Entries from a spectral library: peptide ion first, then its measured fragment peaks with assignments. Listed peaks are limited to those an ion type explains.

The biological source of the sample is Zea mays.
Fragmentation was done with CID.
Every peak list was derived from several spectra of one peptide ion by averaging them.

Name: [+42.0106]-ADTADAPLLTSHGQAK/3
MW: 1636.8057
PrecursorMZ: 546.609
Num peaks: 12
114.056 333 b1
130.083 333 y1-NH3
147.111 333 y1
218.151 333 y2
229.076 333 b2
312.118 666 b3-H2O
403.150 999 int DTAD
540.286 666 y5
627.330 666 y6
654.844 666 y13++
728.372 999 y7
841.476 666 y8
Conf.: 99%